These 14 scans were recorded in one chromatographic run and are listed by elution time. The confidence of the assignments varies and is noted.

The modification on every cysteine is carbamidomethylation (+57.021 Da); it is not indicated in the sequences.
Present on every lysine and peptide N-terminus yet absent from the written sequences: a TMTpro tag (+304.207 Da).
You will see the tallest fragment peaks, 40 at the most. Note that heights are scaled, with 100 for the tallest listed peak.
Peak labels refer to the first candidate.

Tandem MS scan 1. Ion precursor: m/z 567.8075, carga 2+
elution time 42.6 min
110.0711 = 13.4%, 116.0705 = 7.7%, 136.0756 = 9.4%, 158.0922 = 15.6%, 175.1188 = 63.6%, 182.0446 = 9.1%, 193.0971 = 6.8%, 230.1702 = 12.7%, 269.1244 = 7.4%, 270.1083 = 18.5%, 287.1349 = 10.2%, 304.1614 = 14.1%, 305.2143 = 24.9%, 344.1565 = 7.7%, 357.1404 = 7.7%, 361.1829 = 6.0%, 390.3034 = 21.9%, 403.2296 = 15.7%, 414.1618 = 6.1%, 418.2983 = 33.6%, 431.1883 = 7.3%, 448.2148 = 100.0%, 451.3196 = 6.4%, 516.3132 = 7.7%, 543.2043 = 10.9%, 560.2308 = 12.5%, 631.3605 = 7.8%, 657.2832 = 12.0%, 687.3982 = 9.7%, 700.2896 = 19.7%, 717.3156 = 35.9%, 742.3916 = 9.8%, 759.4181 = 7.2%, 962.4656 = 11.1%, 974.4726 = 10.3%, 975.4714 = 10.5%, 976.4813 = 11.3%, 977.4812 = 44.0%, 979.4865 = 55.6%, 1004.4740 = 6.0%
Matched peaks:
* 158.0922 = y1-NH3
* 175.1188 = y1
* 270.1083 = internal PGD
* 287.1349 = y2-NH3
* 304.1614 = y2
* 305.2143 = cleaved tag
* 344.1565 = y3-NH3
* 357.1404 = internal PGDS
* 361.1829 = y3
* 390.3034 = a1
* 414.1618 = internal PGDSG
* 418.2983 = b1
* 431.1883 = y4-NH3
* 448.2148 = y4
* 543.2043 = internal PGDSGE
* 687.3982 = b4
* 700.2896 = y7-NH3
* 717.3156 = y7
Plausible peptides:
1. LPGDSGER, probability 0.99

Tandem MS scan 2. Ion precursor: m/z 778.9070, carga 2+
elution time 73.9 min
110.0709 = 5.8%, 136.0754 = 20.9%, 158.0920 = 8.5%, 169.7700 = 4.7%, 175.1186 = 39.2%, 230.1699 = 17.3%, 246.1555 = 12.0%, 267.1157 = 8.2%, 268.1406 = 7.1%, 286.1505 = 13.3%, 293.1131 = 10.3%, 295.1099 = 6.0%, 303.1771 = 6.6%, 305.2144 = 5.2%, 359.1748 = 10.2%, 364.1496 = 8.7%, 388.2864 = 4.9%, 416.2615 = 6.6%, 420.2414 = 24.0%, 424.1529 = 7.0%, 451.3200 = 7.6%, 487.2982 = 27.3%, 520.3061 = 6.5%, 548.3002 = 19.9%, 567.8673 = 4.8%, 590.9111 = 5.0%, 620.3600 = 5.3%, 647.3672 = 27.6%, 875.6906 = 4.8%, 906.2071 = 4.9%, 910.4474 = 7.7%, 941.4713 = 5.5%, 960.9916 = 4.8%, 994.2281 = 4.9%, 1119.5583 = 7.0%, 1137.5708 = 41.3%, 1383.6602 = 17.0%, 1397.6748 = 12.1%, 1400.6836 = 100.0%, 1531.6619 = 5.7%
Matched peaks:
* 136.0754 = Y immonium
* 158.0920 = y1-NH3
* 175.1186 = y1
* 267.1157 = internal MY-CO
* 286.1505 = y2-NH3
* 293.1131 = internal YE
* 295.1099 = internal MY
* 303.1771 = y2
* 305.2144 = cleaved tag
* 359.1748 = internal QVM
* 364.1496 = internal YEA
* 416.2615 = y3
* 420.2414 = b1
* 424.1529 = internal MYE
* 487.2982 = y4
* 520.3061 = a2
* 548.3002 = b2
* 647.3672 = b3
* 910.4474 = y7
* 941.4713 = b5
* 1119.5583 = y9-H2O
* 1137.5708 = y9
Plausible peptides:
1. DQVMYEALQR, probability 0.99

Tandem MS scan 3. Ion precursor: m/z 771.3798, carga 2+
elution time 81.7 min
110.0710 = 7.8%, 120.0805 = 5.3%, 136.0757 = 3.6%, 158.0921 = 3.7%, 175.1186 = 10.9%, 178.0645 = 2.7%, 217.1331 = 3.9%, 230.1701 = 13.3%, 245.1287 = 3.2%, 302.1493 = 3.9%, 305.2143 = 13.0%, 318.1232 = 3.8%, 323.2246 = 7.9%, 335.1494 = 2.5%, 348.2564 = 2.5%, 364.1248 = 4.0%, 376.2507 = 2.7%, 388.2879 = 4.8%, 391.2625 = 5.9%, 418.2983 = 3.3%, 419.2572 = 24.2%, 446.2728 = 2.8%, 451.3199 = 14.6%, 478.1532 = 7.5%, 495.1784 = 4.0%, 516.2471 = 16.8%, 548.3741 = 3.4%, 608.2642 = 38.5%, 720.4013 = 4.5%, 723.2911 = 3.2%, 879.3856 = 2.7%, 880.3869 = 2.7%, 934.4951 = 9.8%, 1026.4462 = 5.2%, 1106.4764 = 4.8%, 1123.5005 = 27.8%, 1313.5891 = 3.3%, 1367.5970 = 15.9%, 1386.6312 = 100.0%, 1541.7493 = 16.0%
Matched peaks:
* 120.0805 = F immonium
* 158.0921 = y1-NH3
* 175.1186 = y1
* 302.1493 = internal PFG
* 305.2143 = cleaved tag
* 318.1232 = y2-NH3
* 335.1494 = y2
* 391.2625 = a1
* 419.2572 = b1
* 478.1532 = y3-NH3
* 495.1784 = y3
* 516.2471 = internal PFGVD
* 608.2642 = y4
* 720.4013 = b4
* 723.2911 = y5
* 879.3856 = y7
* 880.3869 = y7 M+1
* 934.4951 = b6
* 1026.4462 = y8
* 1106.4764 = y9-NH3
* 1123.5005 = y9
* 1541.7493 = precursor
Plausible peptides:
1. NPFGVDICCR, probability 0.99

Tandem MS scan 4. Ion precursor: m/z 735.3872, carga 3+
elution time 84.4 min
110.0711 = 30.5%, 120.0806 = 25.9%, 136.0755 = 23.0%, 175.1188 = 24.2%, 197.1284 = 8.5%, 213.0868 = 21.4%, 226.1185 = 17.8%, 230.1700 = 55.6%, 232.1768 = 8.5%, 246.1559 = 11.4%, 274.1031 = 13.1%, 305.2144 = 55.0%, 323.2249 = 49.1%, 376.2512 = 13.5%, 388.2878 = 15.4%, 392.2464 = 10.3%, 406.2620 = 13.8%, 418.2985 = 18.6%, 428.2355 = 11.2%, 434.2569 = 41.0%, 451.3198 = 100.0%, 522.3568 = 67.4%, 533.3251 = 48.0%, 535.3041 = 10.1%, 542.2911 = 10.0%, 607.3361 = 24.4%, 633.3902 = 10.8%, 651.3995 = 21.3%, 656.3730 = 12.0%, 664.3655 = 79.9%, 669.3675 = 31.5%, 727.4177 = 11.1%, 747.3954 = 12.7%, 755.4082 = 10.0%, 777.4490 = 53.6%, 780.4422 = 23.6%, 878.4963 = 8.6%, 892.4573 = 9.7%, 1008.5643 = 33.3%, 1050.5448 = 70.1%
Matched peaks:
* 274.1031 = internal TGD
* 305.2144 = cleaved tag
* 406.2620 = a1
* 434.2569 = b1
* 451.3198 = y1
* 522.3568 = y2
* 533.3251 = b2
* 633.3902 = y3-H2O
* 651.3995 = y3
* 664.3655 = b3
* 777.4490 = b4
* 780.4422 = y4
* 878.4963 = b5
* 1050.5448 = b7
Plausible peptides:
1. EVMLTGDLGGM(ox)EEAK, probability 0.99

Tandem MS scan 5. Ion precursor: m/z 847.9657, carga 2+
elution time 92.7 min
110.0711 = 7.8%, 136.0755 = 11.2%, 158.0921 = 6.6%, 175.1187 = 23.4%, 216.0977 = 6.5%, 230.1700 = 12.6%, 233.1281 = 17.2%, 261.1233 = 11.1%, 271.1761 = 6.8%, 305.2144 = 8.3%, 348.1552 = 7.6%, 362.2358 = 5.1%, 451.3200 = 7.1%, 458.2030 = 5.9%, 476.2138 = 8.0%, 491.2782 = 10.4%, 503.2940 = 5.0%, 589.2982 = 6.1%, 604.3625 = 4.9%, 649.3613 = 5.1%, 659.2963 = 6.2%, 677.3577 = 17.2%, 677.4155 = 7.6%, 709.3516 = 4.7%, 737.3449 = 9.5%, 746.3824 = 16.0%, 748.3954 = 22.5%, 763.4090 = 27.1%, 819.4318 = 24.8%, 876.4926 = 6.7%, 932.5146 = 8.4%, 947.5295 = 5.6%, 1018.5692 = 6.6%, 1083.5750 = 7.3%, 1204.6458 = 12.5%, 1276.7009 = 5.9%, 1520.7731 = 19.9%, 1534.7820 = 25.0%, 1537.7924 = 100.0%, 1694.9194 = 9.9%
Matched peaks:
* 158.0921 = y1-NH3
* 175.1187 = y1
* 271.1761 = y2-NH3
* 305.2144 = cleaved tag
* 362.2358 = b1
* 491.2782 = b2
* 1204.6458 = y10
* 1694.9194 = precursor
Plausible peptides:
1. GEGLQLM(ox)NLMLR, probability 0.80
2. GEGLQLMNLM(ox)LR, probability 0.05
The peaks do not settle the modification site.

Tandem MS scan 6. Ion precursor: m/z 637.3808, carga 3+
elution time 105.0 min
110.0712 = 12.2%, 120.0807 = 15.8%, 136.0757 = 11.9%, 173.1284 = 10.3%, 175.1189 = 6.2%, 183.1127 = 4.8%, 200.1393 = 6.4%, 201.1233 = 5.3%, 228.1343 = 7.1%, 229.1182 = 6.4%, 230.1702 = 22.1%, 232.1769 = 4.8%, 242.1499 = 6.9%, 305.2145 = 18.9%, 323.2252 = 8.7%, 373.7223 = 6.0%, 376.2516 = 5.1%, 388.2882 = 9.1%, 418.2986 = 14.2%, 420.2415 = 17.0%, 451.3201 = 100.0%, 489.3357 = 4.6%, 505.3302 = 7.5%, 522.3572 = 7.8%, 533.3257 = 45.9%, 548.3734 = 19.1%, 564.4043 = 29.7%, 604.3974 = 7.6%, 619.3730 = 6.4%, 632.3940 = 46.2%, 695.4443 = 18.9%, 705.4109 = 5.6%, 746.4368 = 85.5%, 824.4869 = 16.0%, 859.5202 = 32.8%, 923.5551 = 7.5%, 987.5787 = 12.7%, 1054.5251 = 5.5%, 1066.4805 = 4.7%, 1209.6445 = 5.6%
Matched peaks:
* 200.1393 = internal NL-CO
* 201.1233 = internal VE-CO
* 228.1343 = internal NL
* 229.1182 = internal VE
* 242.1499 = internal LQ
* 305.2145 = cleaved tag
* 420.2415 = b1
* 451.3201 = y1
* 505.3302 = a2
* 533.3257 = b2
* 564.4043 = y2
* 604.3974 = a3
* 632.3940 = b3
* 695.4443 = y3
* 746.4368 = b4
* 824.4869 = y4
* 859.5202 = b5
* 923.5551 = y5
* 987.5787 = b6
Plausible peptides:
1. DIVNLQVEMIK, probability 0.99

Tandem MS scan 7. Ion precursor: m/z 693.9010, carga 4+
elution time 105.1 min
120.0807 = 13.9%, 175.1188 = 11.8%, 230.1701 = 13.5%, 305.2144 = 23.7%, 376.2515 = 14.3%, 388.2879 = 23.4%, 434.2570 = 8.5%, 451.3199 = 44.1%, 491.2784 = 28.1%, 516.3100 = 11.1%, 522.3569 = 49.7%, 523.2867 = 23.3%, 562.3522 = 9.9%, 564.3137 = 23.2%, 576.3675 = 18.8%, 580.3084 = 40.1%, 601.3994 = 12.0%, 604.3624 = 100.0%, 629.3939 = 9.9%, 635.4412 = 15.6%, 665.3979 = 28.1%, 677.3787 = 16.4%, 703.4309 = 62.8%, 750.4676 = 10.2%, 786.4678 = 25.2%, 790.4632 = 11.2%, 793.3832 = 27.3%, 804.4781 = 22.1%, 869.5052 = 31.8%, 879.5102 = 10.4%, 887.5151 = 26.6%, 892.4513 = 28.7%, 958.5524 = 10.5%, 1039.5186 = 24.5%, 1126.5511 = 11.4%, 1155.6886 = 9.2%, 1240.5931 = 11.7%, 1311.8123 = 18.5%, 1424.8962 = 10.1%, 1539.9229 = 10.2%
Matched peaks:
* 305.2144 = cleaved tag
* 434.2570 = b1
* 451.3199 = y1
* 491.2784 = b2
* 522.3569 = y2
* 562.3522 = internal KE
* 576.3675 = a3
* 604.3624 = b3
* 635.4412 = y3
* 677.3787 = internal KED
* 703.4309 = b4
* 750.4676 = y4
* 786.4678 = b5-H2O
* 790.4632 = internal DIKE
* 804.4781 = b5
* 879.5102 = y5
* 887.5151 = b6-H2O
* 958.5524 = b7-H2O
* 1311.8123 = y6
* 1424.8962 = y7
* 1539.9229 = y8
Plausible peptides:
1. EGIVTTAEQDIKEDIAK, probability 0.99

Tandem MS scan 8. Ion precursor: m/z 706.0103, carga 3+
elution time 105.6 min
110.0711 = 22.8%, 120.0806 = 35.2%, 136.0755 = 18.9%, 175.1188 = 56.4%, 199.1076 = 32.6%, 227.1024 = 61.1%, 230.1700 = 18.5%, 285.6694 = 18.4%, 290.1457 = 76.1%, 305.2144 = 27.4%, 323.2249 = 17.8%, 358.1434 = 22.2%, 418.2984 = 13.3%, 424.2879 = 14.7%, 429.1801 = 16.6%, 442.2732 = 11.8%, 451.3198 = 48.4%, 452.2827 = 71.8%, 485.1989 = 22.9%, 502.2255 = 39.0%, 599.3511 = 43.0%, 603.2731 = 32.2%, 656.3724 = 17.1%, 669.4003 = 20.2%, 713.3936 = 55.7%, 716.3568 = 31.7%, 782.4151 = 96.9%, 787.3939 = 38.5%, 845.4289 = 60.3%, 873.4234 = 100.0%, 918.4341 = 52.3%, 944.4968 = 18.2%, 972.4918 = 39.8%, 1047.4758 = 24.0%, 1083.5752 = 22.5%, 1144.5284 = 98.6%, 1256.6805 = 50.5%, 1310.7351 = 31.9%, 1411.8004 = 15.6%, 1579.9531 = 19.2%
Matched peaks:
* 120.0806 = F immonium
* 175.1188 = y1
* 199.1076 = internal TP
* 227.1024 = internal PE
* 290.1457 = y2
* 305.2144 = cleaved tag
* 358.1434 = internal PEM
* 424.2879 = a1
* 429.1801 = internal PEMA
* 452.2827 = b1
* 485.1989 = y4-NH3
* 502.2255 = y4
* 599.3511 = b2
* 603.2731 = y5
* 656.3724 = b3
* 713.3936 = b4
* 716.3568 = y6
* 787.3939 = y7
* 845.4289 = a5
* 873.4234 = b5
* 918.4341 = y8
* 944.4968 = a6
* 972.4918 = b6
* 1047.4758 = y9
* 1144.5284 = y10
Plausible peptides:
1. FFGGCVPEMALTPDDR, probability 0.99

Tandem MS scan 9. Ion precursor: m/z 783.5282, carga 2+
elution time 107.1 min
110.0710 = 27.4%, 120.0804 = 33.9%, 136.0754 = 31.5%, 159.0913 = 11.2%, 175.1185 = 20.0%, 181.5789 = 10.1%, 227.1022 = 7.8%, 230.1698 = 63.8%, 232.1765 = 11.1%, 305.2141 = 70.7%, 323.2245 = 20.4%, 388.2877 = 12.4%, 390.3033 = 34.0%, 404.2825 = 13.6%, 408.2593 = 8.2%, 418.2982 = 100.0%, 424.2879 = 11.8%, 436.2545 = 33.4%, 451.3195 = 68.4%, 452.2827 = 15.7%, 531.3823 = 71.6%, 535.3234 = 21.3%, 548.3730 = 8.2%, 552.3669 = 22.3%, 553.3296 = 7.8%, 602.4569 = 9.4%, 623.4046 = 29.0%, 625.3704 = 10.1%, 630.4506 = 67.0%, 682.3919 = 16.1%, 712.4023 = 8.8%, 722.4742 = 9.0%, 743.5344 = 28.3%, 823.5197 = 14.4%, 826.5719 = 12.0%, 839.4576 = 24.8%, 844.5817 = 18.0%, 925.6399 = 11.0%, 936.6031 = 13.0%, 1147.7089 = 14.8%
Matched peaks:
* 305.2141 = cleaved tag
* 390.3033 = a1
* 418.2982 = b1
* 451.3195 = y1
* 531.3823 = b2
* 552.3669 = y2
* 602.4569 = a3
* 623.4046 = y3
* 630.4506 = b3
* 722.4742 = y4
* 743.5344 = b4
* 823.5197 = y5
* 826.5719 = b5-H2O
* 844.5817 = b5
* 925.6399 = b6-H2O
* 936.6031 = y6
Plausible peptides:
1. LLVITVATK, probability 0.55
2. LLVLTVATK, probability 0.40
Leucine and isoleucine cannot be told apart here.

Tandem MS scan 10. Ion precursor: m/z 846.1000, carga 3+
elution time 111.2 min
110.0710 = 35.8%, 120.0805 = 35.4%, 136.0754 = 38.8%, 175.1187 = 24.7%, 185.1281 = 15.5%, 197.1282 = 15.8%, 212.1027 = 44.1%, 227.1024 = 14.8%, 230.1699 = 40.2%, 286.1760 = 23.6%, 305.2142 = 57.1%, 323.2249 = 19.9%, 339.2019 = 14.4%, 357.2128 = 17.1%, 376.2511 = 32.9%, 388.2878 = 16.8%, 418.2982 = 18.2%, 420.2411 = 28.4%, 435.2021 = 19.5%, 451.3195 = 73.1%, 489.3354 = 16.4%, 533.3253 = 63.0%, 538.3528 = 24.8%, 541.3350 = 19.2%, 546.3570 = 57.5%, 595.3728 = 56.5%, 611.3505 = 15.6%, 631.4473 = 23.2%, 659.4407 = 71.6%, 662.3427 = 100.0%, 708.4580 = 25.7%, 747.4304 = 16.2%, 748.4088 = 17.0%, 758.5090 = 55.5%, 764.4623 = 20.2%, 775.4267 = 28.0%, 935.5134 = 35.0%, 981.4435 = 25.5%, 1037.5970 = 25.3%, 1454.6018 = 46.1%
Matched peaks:
* 120.0805 = F immonium
* 175.1187 = y1
* 305.2142 = cleaved tag
* 376.2511 = b1
* 435.2021 = y3
* 489.3354 = b2
* 546.3570 = b3
* 631.4473 = a4
* 659.4407 = b4
* 758.5090 = b5
* 981.4435 = y8
* 1454.6018 = y12
Plausible peptides:
1. ALGIVPNLPCTDNVAFDMER, probability 0.90

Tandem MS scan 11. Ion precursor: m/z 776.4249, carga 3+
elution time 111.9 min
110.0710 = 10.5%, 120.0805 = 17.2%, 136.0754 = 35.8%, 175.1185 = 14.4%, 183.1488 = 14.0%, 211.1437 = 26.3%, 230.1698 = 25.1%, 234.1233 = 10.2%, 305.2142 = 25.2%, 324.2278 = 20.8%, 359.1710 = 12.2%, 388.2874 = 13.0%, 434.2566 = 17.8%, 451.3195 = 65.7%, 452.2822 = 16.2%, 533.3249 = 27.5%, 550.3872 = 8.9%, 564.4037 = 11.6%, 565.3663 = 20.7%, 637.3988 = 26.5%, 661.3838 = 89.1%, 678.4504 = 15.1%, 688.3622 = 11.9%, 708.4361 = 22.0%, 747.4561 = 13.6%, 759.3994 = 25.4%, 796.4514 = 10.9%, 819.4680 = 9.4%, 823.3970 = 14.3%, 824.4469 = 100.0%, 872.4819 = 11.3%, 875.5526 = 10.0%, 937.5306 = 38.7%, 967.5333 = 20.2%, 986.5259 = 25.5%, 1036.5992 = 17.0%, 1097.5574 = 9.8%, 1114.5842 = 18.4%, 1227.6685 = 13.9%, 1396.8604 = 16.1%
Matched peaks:
* 136.0754 = Y immonium
* 175.1185 = y1
* 305.2142 = cleaved tag
* 434.2566 = b1
* 533.3249 = b2
* 661.3838 = b3
* 688.3622 = y6-CH4SO
* 759.3994 = y7-CH4SO
* 796.4514 = a4
* 823.3970 = y7
* 824.4469 = b4
* 872.4819 = y8-CH4SO
* 937.5306 = b5
* 986.5259 = y9-CH4SO
* 1036.5992 = b6
* 1114.5842 = y10-CH4SO
* 1227.6685 = y11-CH4SO
Plausible peptides:
1. EVQYIVLQNIATM(ox)SIER, probability 0.99

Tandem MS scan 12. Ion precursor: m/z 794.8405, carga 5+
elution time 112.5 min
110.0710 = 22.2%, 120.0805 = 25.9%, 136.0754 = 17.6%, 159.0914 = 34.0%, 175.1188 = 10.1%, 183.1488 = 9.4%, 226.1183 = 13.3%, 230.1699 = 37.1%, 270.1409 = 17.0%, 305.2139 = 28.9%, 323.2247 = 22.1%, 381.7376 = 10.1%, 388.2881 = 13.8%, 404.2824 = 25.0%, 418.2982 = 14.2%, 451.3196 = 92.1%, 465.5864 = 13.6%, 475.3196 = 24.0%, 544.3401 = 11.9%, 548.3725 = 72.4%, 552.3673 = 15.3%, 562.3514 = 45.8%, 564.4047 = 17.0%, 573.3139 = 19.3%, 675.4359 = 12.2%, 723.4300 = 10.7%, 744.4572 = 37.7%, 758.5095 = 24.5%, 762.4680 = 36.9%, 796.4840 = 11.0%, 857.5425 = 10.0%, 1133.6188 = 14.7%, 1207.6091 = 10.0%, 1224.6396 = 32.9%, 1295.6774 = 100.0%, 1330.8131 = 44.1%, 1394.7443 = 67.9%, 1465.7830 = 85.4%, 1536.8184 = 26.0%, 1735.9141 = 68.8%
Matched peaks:
* 110.0710 = H immonium
* 120.0805 = F immonium
* 226.1183 = internal PGA
* 305.2139 = cleaved tag
* 451.3196 = y1
* 548.3725 = y2
* 573.3139 = internal PPGALH
* 758.5095 = y4
* 1207.6091 = b9-NH3
* 1224.6396 = b9
* 1295.6774 = b10
* 1330.8131 = y10
* 1394.7443 = b11
* 1465.7830 = b12
* 1536.8184 = b13
* 1735.9141 = b15
Plausible peptides:
1. AAQHQANQAAVAAQAAAAAATVMAFPPGALHPLPK, probability 0.90

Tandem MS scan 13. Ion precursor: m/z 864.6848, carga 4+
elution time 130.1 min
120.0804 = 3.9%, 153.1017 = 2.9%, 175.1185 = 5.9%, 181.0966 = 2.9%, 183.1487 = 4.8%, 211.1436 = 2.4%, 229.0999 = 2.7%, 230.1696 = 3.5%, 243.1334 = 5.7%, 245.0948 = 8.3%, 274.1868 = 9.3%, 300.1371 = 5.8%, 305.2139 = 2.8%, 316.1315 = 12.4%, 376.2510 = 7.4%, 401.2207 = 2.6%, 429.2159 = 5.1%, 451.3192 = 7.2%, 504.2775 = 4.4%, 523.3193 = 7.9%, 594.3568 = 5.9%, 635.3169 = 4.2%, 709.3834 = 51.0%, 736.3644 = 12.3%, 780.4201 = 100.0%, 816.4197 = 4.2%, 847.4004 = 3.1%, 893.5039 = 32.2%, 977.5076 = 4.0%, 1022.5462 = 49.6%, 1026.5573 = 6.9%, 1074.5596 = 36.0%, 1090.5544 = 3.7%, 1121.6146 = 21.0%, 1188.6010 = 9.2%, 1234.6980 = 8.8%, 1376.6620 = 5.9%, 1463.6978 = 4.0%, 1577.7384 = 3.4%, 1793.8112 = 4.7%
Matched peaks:
* 120.0804 = F immonium
* 175.1185 = y1
* 183.1487 = internal IP-CO
* 211.1436 = internal IP
* 243.1334 = internal LE
* 245.0948 = internal PM(ox)
* 274.1868 = y2
* 305.2139 = cleaved tag
* 316.1315 = internal PM(ox)A
* 376.2510 = b1
* 429.2159 = internal IPM(ox)A
* 504.2775 = y4
* 523.3193 = b2
* 594.3568 = b3
* 635.3169 = y5
* 709.3834 = b4
* 736.3644 = y6
* 780.4201 = b5
* 847.4004 = y7-NH3
* 893.5039 = b6
* 977.5076 = y8
* 1022.5462 = b7
* 1074.5596 = y9
* 1121.6146 = b8
* 1188.6010 = y10
* 1234.6980 = b9
* 1376.6620 = y12
* 1463.6978 = y13
* 1577.7384 = y14
* 1793.8112 = y16
Plausible peptides:
1. AFADALEVIPM(ox)ALSENSGMNPIQTMTEVR, probability 0.99

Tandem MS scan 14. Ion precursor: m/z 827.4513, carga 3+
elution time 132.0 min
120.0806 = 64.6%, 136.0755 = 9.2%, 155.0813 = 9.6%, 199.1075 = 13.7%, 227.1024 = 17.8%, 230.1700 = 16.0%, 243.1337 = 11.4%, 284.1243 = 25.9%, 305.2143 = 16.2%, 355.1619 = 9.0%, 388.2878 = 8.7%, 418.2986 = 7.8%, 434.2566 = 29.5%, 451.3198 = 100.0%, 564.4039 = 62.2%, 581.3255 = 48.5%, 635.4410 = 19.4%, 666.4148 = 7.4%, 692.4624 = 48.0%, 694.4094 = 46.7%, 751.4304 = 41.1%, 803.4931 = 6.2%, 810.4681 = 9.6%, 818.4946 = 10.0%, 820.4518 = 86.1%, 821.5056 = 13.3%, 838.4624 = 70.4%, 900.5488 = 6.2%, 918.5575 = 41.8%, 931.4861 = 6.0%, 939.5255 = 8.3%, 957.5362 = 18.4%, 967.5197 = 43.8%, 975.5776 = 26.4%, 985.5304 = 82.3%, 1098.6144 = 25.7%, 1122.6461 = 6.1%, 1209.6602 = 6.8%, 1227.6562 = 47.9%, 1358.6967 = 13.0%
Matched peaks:
* 120.0806 = F immonium
* 155.0813 = internal GP
* 199.1075 = internal PE-CO
* 227.1024 = internal PE
* 243.1337 = internal LE
* 284.1243 = internal GPE
* 305.2143 = cleaved tag
* 355.1619 = internal PEGA
* 434.2566 = b1
* 451.3198 = y1
* 564.4039 = y2
* 581.3255 = b2
* 635.4410 = y3
* 666.4148 = a3
* 692.4624 = y4
* 694.4094 = b3
* 751.4304 = b4
* 803.4931 = y5-H2O
* 810.4681 = a5
* 820.4518 = b5-H2O
* 821.5056 = y5
* 838.4624 = b5
* 900.5488 = y6-H2O
* 918.5575 = y6
* 957.5362 = a6
* 967.5197 = b6-H2O
* 975.5776 = y7
* 985.5304 = b6
* 1098.6144 = b7
* 1122.6461 = y8
* 1227.6562 = b8
* 1358.6967 = b9
Plausible peptides:
1. EFIGSFLEMFGPEGALK, probability 0.99

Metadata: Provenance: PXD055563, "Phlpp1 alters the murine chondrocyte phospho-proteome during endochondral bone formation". Species: Mus musculus. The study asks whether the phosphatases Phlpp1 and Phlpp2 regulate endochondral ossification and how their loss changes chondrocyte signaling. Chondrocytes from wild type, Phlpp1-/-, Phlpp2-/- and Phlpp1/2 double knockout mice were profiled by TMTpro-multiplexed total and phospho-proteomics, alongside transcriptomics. The sample: material: chondrocytes; extract: total protein (unenriched); fraction: 08. The proteins had been digested by trypsin. What were the spectra measured on? Orbitrap Fusion Lumos.